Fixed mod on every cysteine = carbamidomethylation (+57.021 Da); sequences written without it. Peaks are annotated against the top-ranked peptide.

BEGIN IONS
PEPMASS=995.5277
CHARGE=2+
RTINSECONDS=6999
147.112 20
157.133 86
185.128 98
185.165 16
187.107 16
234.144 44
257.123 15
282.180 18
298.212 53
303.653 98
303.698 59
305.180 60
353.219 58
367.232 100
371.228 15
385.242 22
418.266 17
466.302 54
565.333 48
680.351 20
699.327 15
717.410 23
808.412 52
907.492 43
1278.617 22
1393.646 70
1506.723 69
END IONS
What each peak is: 147.112: y1+; 157.133: a2+; 185.128: b2+; 187.107: int. SV; 234.144: y2+; 257.123: int. QQ; 298.212: b3+; 305.180: y3+; 367.232: b4-H2O+; 385.242: b4+; 418.266: y4+; 466.302: b5-H2O+; 565.333: y5+; 680.351: y6+; 808.412: y7+; 907.492: y8+; 1278.617: y11+; 1393.646: y12+; 1506.723: y13+
Proposed peptide: AILSVLDDQQVQDFLASK (near certain)
Elemental formula: C88H144N22O30; Calculated monoisotopic mass: 1989.0419 Da; Error: -0.5 ppm; From protein: ATP synthase subunit delta (atpH, P95786); Species: Streptococcus mutans; Measured neutral mass: 1989.041 Da; Residues the ladder does not order: A1-I2, D8-Q10

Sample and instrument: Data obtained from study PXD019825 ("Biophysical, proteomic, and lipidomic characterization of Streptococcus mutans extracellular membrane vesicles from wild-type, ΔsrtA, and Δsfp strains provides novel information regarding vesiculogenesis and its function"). The origin of the sample is Streptococcus mutans serotype C. Bligh and Dyer protein extraction, trypsin/Lys-C digestion, nanoLC on C18 with a 260 min gradient, Q Exactive HF Orbitrap, label-free, data-dependent acquisition. Enzyme: trypsin. What were the spectra measured on? Q Exactive HF.